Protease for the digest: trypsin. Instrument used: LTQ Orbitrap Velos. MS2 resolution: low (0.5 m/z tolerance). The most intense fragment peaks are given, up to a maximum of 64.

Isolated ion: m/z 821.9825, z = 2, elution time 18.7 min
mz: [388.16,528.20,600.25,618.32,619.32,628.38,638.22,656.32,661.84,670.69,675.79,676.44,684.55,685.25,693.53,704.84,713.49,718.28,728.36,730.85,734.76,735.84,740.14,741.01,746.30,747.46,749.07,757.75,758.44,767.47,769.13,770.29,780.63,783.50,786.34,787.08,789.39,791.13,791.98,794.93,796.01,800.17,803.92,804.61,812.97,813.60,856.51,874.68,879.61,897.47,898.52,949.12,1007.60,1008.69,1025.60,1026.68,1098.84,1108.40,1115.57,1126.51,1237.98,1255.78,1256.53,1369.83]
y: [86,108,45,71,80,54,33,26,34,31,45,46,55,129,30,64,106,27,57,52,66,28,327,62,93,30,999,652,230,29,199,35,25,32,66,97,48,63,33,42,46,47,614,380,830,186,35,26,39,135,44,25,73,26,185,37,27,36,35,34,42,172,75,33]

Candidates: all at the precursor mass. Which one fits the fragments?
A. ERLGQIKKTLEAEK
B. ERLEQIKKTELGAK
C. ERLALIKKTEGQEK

Which one? B, ERLEQIKKTELGAK. The b and y ions that match come to 4 for A, 17 for B and 3 for C.

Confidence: high
Marked peaks: 388.16 y4; 528.20 b4; 600.25 y6-H2O; 618.32 y6; 638.22 b5-H2O; 656.32 b5; 713.49 b12^2; 728.36 y7-H2O; 746.30 y7; 747.46 y7 isotope; 749.07 b13^2; 757.75 y13^2; 812.97 prec-H2O^2; 856.51 y8-H2O; 897.47 b7; 898.52 b7 isotope; 1007.60 b8-H2O; 1008.69 b8-H2O isotope; 1025.60 b8; 1026.68 b8 isotope; 1115.57 y10; 1126.51 b9; 1255.78 b10